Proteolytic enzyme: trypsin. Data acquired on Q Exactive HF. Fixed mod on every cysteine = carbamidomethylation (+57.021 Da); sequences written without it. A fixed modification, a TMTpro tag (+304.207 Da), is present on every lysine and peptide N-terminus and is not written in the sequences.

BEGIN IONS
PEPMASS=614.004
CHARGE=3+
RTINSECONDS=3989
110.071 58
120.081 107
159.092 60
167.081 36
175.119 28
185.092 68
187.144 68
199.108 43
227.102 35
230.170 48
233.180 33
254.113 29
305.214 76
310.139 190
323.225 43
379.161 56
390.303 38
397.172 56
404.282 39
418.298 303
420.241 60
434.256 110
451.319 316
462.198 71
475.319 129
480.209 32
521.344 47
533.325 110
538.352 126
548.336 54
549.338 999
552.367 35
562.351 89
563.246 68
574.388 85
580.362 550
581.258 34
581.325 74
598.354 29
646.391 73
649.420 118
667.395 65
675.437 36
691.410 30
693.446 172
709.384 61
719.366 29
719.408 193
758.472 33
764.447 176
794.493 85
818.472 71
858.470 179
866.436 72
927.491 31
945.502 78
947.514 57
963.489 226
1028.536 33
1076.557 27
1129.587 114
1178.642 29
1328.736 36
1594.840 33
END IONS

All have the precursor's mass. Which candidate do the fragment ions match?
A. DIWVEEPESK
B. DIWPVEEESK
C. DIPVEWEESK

Candidate A. b and y ions with a match: 10 for A, 6 for B and 5 for C.

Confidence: 99%
Annotation:
- W immonium, 159.09
- cleaved tag, 305.21
- b1, 420.24
- y1, 451.32
- b2, 533.33
- y2, 538.35
- y3, 667.40
- a3, 691.41
- b3, 719.41
- y4, 764.45
- b4, 818.47
- b5, 947.51
- b6, 1076.56